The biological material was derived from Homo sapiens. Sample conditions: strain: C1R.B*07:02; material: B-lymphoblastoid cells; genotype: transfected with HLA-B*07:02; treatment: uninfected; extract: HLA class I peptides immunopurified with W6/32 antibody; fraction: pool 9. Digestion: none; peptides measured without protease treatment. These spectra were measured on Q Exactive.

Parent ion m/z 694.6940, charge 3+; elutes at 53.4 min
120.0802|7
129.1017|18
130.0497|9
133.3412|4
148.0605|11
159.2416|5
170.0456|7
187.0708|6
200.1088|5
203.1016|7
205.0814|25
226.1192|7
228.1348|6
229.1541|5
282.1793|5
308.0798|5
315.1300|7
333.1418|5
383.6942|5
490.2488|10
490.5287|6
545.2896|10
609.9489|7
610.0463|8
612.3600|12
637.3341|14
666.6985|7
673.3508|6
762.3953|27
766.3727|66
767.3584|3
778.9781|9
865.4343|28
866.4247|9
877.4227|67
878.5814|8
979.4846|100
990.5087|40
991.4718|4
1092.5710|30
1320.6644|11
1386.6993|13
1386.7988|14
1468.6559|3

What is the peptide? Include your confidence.
IPQPSNEVNLLDSKTIQGE
How sure: 98%

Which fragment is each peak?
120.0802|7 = none
129.1017|18 = none
130.0497|9 = y(1)-H2O
133.3412|4 = none
148.0605|11 = y(1)
159.2416|5 = none
170.0456|7 = none
187.0708|6 = y(2)-H2O
200.1088|5 = none
203.1016|7 = none
205.0814|25 = y(2)
226.1192|7 = int. PQ
228.1348|6 = int. NL
229.1541|5 = none
282.1793|5 = none
308.0798|5 = none
315.1300|7 = y(3)-H2O
333.1418|5 = y(3)
383.6942|5 = none
490.2488|10 = none
490.5287|6 = none
545.2896|10 = none
609.9489|7 = none
610.0463|8 = none
612.3600|12 = none
637.3341|14 = b(6)
666.6985|7 = none
673.3508|6 = none
762.3953|27 = y(7)
766.3727|66 = b(7)
767.3584|3 = none
778.9781|9 = none
865.4343|28 = b(8)
866.4247|9 = none
877.4227|67 = y(8)
878.5814|8 = none
979.4846|100 = b(9)
990.5087|40 = y(9)
991.4718|4 = none
1092.5710|30 = b(10)
1320.6644|11 = b(12)
1386.6993|13 = none
1386.7988|14 = none
1468.6559|3 = none

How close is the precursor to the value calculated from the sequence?
-1.9 ppm, based on a calculated m/z of 694.6953.

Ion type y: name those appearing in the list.
y1, y2, y3, y7, y8 and y9.

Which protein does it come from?
Ephrin type-A receptor 3 (EPHA3, P29320), residues 23 to 41.

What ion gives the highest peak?
m/z 979.4846 is labelled b(9), which refers to the first 9 residues (IPQPSNEVN), charge 1+.